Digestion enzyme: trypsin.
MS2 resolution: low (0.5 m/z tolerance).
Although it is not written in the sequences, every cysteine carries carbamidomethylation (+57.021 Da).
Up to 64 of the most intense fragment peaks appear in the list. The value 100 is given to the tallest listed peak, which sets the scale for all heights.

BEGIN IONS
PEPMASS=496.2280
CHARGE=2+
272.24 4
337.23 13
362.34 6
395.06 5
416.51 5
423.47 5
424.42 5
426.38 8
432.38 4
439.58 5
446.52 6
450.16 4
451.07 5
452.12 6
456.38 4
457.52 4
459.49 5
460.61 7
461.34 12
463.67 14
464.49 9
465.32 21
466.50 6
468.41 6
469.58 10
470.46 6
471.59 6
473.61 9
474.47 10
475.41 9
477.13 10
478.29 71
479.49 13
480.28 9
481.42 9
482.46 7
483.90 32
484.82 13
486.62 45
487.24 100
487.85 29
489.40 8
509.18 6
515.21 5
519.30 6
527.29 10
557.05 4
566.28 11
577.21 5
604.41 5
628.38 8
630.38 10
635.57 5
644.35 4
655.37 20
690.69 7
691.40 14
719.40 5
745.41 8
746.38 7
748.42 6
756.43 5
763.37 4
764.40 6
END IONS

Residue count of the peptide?
Number of residues: 9.

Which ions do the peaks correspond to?
m/z 337.23: y3 +TGC
m/z 465.32: y4 +Q
m/z 566.28: y5 +T
m/z 764.40: y7 +PT
m/z 426.38: b4
m/z 527.29: b5 +T
m/z 655.37: b6 +Q
m/z 756.43: b7 +T
m/z 487.24: precursor-H2O^2
m/z 466.50: y4 M+1

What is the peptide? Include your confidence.
LNPTTQTGC
Match probability: 98%
Lower-ranked matches: nothing close